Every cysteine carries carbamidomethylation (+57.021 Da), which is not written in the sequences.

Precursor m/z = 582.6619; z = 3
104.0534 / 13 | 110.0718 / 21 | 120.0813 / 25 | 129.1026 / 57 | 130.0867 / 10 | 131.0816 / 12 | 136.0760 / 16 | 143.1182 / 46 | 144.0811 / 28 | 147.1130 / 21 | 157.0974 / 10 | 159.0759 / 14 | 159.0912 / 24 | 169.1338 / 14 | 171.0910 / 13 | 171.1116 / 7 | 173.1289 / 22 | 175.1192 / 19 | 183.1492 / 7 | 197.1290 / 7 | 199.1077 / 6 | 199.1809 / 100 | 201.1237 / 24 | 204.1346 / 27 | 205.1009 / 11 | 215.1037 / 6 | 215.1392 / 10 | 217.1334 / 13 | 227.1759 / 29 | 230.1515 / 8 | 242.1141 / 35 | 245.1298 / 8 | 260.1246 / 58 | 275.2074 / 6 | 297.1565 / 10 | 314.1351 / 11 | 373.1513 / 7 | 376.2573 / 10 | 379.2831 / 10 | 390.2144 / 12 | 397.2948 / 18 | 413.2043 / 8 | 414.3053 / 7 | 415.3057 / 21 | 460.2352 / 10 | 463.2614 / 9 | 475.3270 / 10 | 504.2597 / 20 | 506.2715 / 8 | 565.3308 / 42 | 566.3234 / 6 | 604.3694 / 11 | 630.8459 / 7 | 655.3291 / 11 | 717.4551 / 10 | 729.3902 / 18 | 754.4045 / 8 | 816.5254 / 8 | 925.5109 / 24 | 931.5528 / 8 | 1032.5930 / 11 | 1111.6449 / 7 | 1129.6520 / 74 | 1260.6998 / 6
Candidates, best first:
1. LLSATMPTDVLEVTKK (confidence 0.99)
Chemical formula: C77H136N18O25S; Calculated monoisotopic mass: 1744.9645 Da; Matched intensity: 49%; Backbone bonds with an ion: 12 of 15; Taxon: Homo sapiens; Neutral mass: 1744.964 Da; Residues whose order the peaks leave open: S3-T5
Identified fragments: 199.1809 = a2 | 1129.6520 = y10 | 260.1246 = int. SAT | 129.1026 = y1-H2O | 565.3308 = y10++ | 242.1141 = int. SAT-H2O | 227.1759 = b2 | 147.1130 = y1 | 104.0534 = imm M | 314.1351 = int. PTD | 604.3694 = y5 | 1032.5930 = y9 | 655.3291 = int. PTDVLE | 717.4551 = y6 | 475.3270 = y4 | 130.0867 = y1-NH3 | 376.2573 = y3 | 931.5528 = y8 | 413.2043 = int. PTDV | 816.5254 = y7 | 630.8459 = y11++ | 1111.6449 = y10-H2O | 1260.6998 = y11 | 275.2074 = y2

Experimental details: organism=Homo sapiens. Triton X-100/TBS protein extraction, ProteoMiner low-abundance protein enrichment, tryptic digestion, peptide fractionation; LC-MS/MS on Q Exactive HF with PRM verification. The sample: material: liver tissue; method: LC-MS/MS, Q Exactive HF. Fragmentation technique: HCD.